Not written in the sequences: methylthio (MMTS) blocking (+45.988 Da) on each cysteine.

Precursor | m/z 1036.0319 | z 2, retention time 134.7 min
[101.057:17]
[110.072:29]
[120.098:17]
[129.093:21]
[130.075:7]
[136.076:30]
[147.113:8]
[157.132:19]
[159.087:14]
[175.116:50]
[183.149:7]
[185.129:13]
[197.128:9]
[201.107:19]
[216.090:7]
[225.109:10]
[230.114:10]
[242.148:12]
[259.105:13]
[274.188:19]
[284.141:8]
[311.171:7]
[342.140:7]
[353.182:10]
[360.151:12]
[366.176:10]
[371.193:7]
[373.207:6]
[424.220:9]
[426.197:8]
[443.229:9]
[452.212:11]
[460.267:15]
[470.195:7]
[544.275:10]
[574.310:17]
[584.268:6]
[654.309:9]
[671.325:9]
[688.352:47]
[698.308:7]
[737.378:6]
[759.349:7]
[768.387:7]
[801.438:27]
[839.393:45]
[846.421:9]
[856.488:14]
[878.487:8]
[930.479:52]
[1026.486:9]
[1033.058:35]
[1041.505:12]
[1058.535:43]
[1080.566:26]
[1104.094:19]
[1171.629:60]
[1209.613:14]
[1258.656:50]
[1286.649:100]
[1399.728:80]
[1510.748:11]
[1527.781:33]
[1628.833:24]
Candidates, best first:
- ALSGNTQLDLQEINNWVR (0.99)
Modified residues: none; Elemental formula: C89H143N27O30; Calculated mass: 2070.0494 Da; Intensity explained: 59%; Bonds covered: 14 of 17; Protein's organism: Gallus gallus; Residues whose order the peaks leave open: A1-L2, S3-N5
Matched peaks:
* 157.132 = a2
* 175.116 = y1
* 185.129 = b2
* 230.114 = internal TQ
* 242.148 = internal QL
* 259.105 = internal SGN
* 274.188 = y2
* 311.171 = b4-18
* 353.182 = internal LQE-18
* 360.151 = internal SGNT
* 371.193 = internal LQE
* 426.197 = b5-17
* 443.229 = b5
* 460.267 = y3
* 544.275 = b6
* 574.310 = y4
* 671.325 = y5-17
* 688.352 = y5
* 768.387 = b8-17
* 801.438 = y6
* 930.479 = y7
* 1041.505 = y8-17
* 1058.535 = y8
* 1171.629 = y9
* 1286.649 = y10
* 1399.728 = y11
* 1510.748 = y12-17
* 1527.781 = y12
* 1628.833 = y13

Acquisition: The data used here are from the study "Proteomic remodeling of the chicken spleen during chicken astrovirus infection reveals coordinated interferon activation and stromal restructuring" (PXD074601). The sample is from Gallus gallus. Experimental condition: strain: specific-pathogen-free White Leghorn; material: spleen; time: 4 days post-infection. Protease: trypsin. MS/MS acquired on Q Exactive.